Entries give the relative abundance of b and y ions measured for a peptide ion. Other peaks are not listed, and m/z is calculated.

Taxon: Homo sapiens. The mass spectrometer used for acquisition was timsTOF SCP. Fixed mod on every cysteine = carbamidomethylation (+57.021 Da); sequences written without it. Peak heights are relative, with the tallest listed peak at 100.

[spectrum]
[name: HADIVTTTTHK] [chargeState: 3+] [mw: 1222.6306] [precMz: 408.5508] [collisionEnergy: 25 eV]
#mass/charge	intensity	Ion
284.172	38	y2
294.161	44	y5^2+
319.169	37	b6^2+
324.130	76	b3
344.685	13	y6^2+
385.219	42	y3
437.214	100	b4
486.267	23	y4
508.275	21	y9^2+
536.283	25	b5
587.315	24	y5
637.330	21	b6
688.362	40	y6
787.431	17	y7
940.473	15	b9

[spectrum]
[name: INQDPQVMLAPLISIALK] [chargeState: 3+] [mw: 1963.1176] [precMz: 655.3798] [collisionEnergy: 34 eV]
#mass/charge	intensity	Ion
427.789	100	y8^2+
444.318	58	y4
471.220	50	b4
644.434	60	y6
696.331	9	b6
757.518	64	y7
795.400	35	b7
854.571	53	y8
926.440	26	b8

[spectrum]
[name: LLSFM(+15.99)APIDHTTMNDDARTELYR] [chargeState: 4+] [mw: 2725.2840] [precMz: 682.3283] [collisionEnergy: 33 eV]
#mass/charge	intensity	Ion
314.207	24	b3
454.751	100	y7^2+
512.265	51	y8^2+
580.309	9	y4
626.799	44	y10^2+
681.357	37	y5
692.320	46	y11^2+
793.367	61	y13^2+
861.897	35	y14^2+
908.495	43	y7
975.952	39	y16^2+
1024.479	44	y17^2+
1059.997	43	y18^2+

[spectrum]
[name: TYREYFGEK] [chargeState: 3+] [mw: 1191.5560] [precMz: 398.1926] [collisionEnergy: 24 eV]
#mass/charge	intensity	Ion
240.626	47	y4^2+
276.155	23	y2
333.177	29	y3
421.219	44	b3
464.730	37	y7^2+
480.245	38	y4
546.261	100	y8^2+
550.262	42	b4
713.325	28	b5
772.351	33	y6
917.415	34	b7

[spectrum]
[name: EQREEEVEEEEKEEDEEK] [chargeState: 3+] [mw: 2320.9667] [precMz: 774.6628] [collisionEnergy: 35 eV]
#mass/charge	intensity	Ion
276.155	46	y2
401.172	55	b6^2+
405.198	43	y3
518.227	59	y8^2+
520.225	49	y4
644.270	70	b10^2+
647.270	55	y10^2+
649.268	64	y5
672.295	42	b5
711.791	39	y11^2+
761.326	73	y12^2+
778.310	81	y6
801.337	63	b6
825.847	71	y13^2+
837.360	53	b13^2+
900.406	68	b7
901.882	62	b14^2+
906.405	41	y7
959.395	67	b15^2+
1023.917	100	b16^2+
1029.448	50	b8
1158.491	49	b9

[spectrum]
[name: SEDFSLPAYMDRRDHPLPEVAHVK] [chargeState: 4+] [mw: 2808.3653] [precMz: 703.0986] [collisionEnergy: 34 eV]
#mass/charge	intensity	Ion
217.082	23	b2
246.181	34	y2
332.109	100	b3
383.240	38	y3
390.224	33	y7^2+
454.277	25	y4
479.177	24	b4
495.293	25	y9^2+
553.346	34	y5
563.822	28	y10^2+
566.209	18	b5
679.293	38	b6
777.437	27	y13^2+
779.441	22	y7
842.375	18	b14^2+
989.578	3	y9
1015.973	20	b17^2+
1126.637	28	y10
1166.105	14	y20^2+

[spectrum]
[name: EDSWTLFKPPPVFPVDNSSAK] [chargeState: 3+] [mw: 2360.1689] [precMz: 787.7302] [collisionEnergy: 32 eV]
#mass/charge	intensity	Ion
332.109	67	b3
409.206	70	y8^2+
482.740	76	y9^2+
506.257	42	y5
518.188	78	b4
552.772	63	b9^2+
580.801	59	y11^2+
601.298	77	b10^2+
619.236	56	b5
621.284	59	y6
629.327	72	y12^2+
649.824	59	b11^2+
677.854	96	y13^2+
720.352	76	y7
732.320	46	b6
741.901	63	y14^2+
815.435	64	y15^2+
817.405	65	y8
821.419	48	b14^2+
871.977	44	y16^2+
879.388	52	b7
922.501	37	y17^2+
964.473	51	y9
1015.541	50	y18^2+
1059.057	100	y19^2+
1063.542	54	y10
1397.710	46	b12

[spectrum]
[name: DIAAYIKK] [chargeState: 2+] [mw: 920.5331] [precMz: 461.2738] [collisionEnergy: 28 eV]
#mass/charge	intensity	Ion
229.118	6	b2
275.208	22	y2
300.155	4	b3
371.193	6	b4
388.292	8	y3
534.256	5	b5
551.355	16	y4
622.392	23	y5
647.340	3	b6
693.429	100	y6
806.513	3	y7